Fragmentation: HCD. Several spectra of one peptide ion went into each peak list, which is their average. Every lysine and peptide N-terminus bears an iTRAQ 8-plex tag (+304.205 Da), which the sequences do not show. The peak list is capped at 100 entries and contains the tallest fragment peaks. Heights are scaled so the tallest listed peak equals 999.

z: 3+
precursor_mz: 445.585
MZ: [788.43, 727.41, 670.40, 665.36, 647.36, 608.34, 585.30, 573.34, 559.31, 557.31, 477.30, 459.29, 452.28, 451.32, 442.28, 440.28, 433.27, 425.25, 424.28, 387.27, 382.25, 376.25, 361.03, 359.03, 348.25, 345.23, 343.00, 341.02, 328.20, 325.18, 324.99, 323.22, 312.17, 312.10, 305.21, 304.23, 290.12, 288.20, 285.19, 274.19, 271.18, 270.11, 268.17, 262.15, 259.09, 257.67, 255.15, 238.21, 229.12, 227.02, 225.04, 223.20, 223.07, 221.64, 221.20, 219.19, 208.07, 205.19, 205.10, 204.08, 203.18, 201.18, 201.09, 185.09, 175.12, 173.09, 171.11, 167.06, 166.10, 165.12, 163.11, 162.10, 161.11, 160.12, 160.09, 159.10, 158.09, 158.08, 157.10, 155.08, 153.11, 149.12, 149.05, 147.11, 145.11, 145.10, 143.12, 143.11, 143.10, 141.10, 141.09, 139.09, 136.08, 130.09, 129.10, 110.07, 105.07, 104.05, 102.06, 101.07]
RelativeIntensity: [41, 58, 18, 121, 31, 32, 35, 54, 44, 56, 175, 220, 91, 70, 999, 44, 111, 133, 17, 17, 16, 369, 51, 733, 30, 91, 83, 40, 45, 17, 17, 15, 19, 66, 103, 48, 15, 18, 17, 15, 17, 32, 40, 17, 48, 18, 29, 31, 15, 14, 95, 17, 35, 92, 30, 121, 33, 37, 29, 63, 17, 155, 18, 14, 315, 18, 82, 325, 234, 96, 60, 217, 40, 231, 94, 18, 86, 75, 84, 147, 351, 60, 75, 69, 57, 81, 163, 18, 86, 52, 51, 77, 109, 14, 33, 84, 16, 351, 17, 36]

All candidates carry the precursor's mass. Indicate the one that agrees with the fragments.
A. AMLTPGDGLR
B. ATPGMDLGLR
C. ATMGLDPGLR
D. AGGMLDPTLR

The peptide is ATMGLDPGLR (C). A count of matched b and y ions gives 4 for A, 6 for B, 12 for C and 4 for D.

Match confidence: 99%
Matched peaks: 104.05 [M immonium], 158.09 [y1-NH3], 175.12 [y1], 221.64 [y4^2+], 268.17 [PGL internal], 270.11 [DPG internal], 271.18 [y2-NH3], 288.20 [y2], 290.12 [TMG internal], 305.21 [tag ion], 328.20 [y3-NH3], 345.23 [y3], 348.25 [a1], 376.25 [b1], 425.25 [y4-NH3], 442.28 [y4], 459.29 [b2-H2O], 477.30 [b2], 557.31 [y5], 608.34 [b3], 647.36 [b4-H2O], 665.36 [b4], 670.40 [y6], 727.41 [y7]